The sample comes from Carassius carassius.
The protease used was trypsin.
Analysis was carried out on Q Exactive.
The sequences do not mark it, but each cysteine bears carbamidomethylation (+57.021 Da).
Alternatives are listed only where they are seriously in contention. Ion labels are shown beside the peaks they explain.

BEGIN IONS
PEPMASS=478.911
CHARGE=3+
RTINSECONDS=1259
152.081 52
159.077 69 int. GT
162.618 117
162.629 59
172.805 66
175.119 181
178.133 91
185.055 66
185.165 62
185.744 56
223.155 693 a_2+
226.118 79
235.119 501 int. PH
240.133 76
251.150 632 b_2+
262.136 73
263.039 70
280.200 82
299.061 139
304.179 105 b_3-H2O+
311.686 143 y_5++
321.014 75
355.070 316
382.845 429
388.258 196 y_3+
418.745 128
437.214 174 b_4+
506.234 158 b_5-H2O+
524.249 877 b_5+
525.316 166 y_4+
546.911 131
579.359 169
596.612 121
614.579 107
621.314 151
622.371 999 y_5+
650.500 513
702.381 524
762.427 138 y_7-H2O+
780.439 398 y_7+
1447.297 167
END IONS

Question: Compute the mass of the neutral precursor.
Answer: 1433.711 Da = 3 × (m/z − 1.00728).

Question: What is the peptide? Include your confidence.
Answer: HIADSMGTPHLQK
Probability: 0.99

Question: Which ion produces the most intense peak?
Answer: That's y_5+ at m/z 622.371, in other words the last 5 residues (PHLQK), charge 1+.

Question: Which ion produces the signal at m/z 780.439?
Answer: m/z 780.439 is due to y_7+, that is, the last 7 residues (GTPHLQK), charge 1+.

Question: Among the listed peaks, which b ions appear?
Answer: b2, b4 and b5.